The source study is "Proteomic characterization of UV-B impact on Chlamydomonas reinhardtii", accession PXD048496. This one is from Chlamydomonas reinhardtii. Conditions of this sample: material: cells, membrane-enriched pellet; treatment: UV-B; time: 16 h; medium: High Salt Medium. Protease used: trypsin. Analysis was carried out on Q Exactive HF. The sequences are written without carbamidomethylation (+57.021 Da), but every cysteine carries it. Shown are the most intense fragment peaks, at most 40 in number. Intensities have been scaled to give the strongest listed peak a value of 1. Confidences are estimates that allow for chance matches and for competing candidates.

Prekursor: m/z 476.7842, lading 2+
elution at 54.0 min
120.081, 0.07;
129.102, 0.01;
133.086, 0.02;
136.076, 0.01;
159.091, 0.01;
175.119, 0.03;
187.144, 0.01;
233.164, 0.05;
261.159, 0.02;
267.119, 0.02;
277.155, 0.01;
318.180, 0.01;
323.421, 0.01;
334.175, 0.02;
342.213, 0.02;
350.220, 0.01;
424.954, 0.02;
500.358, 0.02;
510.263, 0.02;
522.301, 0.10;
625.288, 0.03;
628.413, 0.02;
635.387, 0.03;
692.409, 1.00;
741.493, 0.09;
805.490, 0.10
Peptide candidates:
#1 FIGLYLAR (prob. 0.99)
Mods: none | Molecular formula: C47H73N11O10 | Calculated monoisotopic mass: 951.5542 Da | Mass error: -0.4 ppm | Explained intensity: 83% | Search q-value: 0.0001 | Species: Chlamydomonas reinhardtii | Order not shown by the fragments: Y5-A7
Peak assignments:
- 692.409: y6
- 805.490: y7
- 522.301: y4
- 120.081: immonium F
- 233.164: a2
- 175.119: y1
- 635.387: y5
- 334.175: int. GLY
- 261.159: b2
- 342.213: y3-NH3
- 318.180: b3
- 136.076: immonium Y
- 277.155: int. LY